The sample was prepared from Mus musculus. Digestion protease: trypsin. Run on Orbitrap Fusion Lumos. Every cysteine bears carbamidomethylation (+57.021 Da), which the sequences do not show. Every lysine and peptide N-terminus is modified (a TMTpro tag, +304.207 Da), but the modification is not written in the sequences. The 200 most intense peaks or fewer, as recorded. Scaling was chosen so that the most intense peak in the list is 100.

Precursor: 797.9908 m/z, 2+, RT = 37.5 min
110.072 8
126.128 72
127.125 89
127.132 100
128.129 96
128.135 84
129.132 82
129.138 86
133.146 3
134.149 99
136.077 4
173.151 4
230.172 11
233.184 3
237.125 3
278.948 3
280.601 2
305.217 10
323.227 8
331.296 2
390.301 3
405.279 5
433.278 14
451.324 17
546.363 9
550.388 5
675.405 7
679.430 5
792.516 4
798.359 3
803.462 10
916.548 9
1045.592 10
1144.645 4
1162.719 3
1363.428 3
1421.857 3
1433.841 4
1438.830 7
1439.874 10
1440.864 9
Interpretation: QLEQLEVK
ID confidence: confident, 99%
Runners-up: none close
Modified residues: only the fixed ones; Molecular formula: C59[13C]14H125N13[15N]4O21; Intensity explained: 90%; Cleavages seen: 7 of 7; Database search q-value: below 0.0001; Source protein: Rootletin (Crocc, Q8CJ40); Residues: 668-675; Taxon: Mus musculus; Residues the ladder does not order: none
Fragment matches: 126.128 (reporter ion) | 127.125 (reporter ion) | 127.132 (reporter ion) | 128.129 (reporter ion) | 128.135 (reporter ion) | 129.132 (reporter ion) | 129.138 (reporter ion) | 133.146 (reporter ion) | 134.149 (reporter ion) | 305.217 (intact tag) | 405.279 (a1) | 433.278 (b1) | 451.324 (y1) | 546.363 (b2) | 550.388 (y2) | 675.405 (b3) | 679.430 (y3) | 792.516 (y4) | 803.462 (b4) | 916.548 (b5) | 1045.592 (b6) | 1144.645 (b7) | 1162.719 (y7)